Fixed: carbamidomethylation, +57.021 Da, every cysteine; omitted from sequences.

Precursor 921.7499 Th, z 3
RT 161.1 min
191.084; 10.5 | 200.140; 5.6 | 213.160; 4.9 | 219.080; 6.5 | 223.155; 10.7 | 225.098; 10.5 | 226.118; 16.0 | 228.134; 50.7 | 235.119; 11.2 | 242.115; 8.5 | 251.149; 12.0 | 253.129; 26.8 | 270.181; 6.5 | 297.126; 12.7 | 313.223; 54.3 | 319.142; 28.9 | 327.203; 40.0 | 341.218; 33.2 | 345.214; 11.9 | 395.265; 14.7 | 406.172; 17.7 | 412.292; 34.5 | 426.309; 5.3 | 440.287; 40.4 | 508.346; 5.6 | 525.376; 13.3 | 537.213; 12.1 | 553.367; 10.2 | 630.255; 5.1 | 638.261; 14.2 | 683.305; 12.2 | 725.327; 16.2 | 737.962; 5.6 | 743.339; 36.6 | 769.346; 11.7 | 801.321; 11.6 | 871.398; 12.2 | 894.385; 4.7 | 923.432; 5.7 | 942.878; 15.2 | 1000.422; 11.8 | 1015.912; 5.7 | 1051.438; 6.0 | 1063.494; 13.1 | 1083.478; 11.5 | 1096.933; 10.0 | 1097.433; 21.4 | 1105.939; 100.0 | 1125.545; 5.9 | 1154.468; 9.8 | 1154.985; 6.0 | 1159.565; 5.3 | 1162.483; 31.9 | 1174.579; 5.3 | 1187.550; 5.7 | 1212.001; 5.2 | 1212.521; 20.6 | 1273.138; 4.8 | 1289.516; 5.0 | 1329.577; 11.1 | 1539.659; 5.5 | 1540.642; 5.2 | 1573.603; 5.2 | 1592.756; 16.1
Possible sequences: {"LGGIVLPNDGQCHLENNMYTMSHY": 0.99}
Modified residues: only the fixed ones
Formula: C118H179N33O38S3
Explained intensity: 62%
Protein's organism: Homo sapiens
Order not shown by the fragments: L1-G3, P7-D9, G10-M18, H23-Y24
Explained peaks:
191.084; 10.5 (MS-28 internal) | 200.140; 5.6 (a3) | 213.160; 4.9 (IV internal) | 219.080; 6.5 (MS internal) | 223.155; 10.7 (HL-28 internal) | 225.098; 10.5 (SH internal) | 226.118; 16.0 (?) | 228.134; 50.7 (b3) | 235.119; 11.2 (?) | 242.115; 8.5 (?) | 251.149; 12.0 (HL internal) | 253.129; 26.8 (?) | 270.181; 6.5 (GIV internal) | 297.126; 12.7 (?) | 313.223; 54.3 (a4) | 319.142; 28.9 (y2) | 327.203; 40.0 (GGIV internal) | 341.218; 33.2 (b4) | 345.214; 11.9 (?) | 395.265; 14.7 (?) | 406.172; 17.7 (y3) | 412.292; 34.5 (a5) | 426.309; 5.3 (?) | 440.287; 40.4 (b5) | 508.346; 5.6 (?) | 525.376; 13.3 (a6) | 537.213; 12.1 (y4) | 553.367; 10.2 (b6) | 630.255; 5.1 (?) | 638.261; 14.2 (y5) | 683.305; 12.2 (?) | 725.327; 16.2 (?) | 737.962; 5.6 (?) | 743.339; 36.6 (?) | 769.346; 11.7 (?) | 801.321; 11.6 (y6) | 871.398; 12.2 (?) | 894.385; 4.7 (?) | 923.432; 5.7 (?) | 942.878; 15.2 (y15(2+)) | 1000.422; 11.8 (?) | 1015.912; 5.7 (?) | 1051.438; 6.0 (?) | 1063.494; 13.1 (b19(2+)) | 1083.478; 11.5 (?) | 1096.933; 10.0 (y18-18(2+)) | 1097.433; 21.4 (y18-17(2+)) | 1105.939; 100.0 (y18(2+)) | 1125.545; 5.9 (?) | 1154.468; 9.8 (?) | 1154.985; 6.0 (?) | 1159.565; 5.3 (?) | 1162.483; 31.9 (y19(2+)) | 1174.579; 5.3 (?) | 1187.550; 5.7 (?) | 1212.001; 5.2 (?) | 1212.521; 20.6 (?) | 1273.138; 4.8 (?) | 1289.516; 5.0 (?) | 1329.577; 11.1 (?) | 1539.659; 5.5 (?) | 1540.642; 5.2 (?) | 1573.603; 5.2 (?) | 1592.756; 16.1 (?)

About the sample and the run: Sample origin: Homo sapiens. Recorded for this sample: material: peripheral blood mononuclear cell nuclear extract; treatment: none (nuclear proteome); extract: nuclear extract, FASP digest; method: label-free, SAX fractionation; fraction: SAX pH 4. Fragmentation used: HCD.